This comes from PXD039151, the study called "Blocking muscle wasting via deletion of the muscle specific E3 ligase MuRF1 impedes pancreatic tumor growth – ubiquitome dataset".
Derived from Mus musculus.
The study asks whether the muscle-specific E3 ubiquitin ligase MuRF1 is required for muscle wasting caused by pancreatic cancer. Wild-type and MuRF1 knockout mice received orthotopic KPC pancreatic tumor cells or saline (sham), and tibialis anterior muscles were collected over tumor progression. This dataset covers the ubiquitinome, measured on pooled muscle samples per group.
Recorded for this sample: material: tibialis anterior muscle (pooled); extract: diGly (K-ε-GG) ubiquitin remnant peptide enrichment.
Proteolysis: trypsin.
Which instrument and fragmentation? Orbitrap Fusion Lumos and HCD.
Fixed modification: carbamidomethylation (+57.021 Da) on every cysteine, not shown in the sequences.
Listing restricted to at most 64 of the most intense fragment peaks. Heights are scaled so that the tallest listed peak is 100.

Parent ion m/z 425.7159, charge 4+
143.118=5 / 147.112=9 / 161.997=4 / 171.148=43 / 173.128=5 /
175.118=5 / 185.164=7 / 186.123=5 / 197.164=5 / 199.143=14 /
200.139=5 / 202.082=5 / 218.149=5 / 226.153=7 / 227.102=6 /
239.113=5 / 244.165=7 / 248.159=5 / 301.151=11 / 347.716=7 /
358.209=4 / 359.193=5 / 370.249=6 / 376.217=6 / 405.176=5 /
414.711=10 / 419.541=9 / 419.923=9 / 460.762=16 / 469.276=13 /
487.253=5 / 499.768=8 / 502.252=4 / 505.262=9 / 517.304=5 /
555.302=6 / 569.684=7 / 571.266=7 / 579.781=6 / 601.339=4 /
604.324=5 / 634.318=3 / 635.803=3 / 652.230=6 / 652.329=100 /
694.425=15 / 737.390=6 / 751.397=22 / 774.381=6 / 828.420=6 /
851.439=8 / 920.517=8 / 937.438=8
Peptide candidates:
1. NSVLQCGISHEEKAK, probability 90%
PTMs: only the fixed ones
Calculated monoisotopic mass: 1698.8359 Da
Mass error: -0.8 ppm
Matched intensity: 15%
Protein: AMP deaminase 1 (Ampd1, Q3V1D3)
Protein positions: 683-697
Taxon: Mus musculus
Precursor neutral mass: 1698.834 Da
Residues whose order the peaks leave open: N1-S2, L4-Q5, G7-I8, S9-H10, E11-K13
Interpreted peaks: 301.15 is b3, 414.71 is y7++, 147.11 is y1, 499.77 is y9++, 571.27 is y10-NH3++, 828.42 is y7, 579.78 is y10++, 218.15 is y2, 202.08 is b2, 604.32 is y5, 200.14 is y2-H2O
Another precursor seems to contribute: VVFEQTK (2+), giving 199.14 is b2, 248.16 is y2, 376.22 is y3, 505.26 is y4, 652.33 is y5, 751.40 is y6